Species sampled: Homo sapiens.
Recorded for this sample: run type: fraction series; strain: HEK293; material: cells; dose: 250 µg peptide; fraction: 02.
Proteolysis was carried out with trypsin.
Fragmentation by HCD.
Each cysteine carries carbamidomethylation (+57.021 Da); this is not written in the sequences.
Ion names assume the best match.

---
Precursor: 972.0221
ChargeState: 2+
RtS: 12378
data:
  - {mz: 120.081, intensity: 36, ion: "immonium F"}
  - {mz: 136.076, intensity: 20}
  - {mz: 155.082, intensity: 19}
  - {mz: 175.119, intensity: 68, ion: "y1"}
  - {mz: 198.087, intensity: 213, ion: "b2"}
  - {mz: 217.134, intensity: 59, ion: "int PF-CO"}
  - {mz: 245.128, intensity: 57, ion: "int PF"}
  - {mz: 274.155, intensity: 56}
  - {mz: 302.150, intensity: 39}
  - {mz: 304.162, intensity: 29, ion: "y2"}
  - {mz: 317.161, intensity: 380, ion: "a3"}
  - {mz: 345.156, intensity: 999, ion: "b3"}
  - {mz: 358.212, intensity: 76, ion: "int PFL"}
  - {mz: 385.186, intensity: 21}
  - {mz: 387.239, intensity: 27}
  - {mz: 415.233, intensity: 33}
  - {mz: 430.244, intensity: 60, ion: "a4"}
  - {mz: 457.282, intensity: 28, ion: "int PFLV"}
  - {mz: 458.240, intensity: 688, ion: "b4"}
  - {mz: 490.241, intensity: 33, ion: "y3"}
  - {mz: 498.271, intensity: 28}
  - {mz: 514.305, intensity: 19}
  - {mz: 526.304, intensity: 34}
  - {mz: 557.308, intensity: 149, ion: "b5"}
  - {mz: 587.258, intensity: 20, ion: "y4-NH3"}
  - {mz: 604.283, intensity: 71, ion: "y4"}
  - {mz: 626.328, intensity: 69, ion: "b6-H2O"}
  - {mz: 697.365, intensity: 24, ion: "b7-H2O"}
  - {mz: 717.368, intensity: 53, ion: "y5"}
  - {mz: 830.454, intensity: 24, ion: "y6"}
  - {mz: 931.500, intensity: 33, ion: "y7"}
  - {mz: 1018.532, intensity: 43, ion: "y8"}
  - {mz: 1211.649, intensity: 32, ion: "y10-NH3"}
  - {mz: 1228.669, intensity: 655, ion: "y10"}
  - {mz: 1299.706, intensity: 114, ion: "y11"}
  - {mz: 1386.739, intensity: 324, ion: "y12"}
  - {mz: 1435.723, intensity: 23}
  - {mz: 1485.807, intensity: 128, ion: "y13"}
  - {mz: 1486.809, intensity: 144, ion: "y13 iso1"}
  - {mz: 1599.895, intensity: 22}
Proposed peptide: (carb)-GPFLVSAPLSTIINWER (0.99)
Chemical formula: C90H139N23O25 | Precursor mass error: -0.8 ppm | Observed mass: 1942.030 Da | Order not shown by the fragments: G1-P2, P8-L9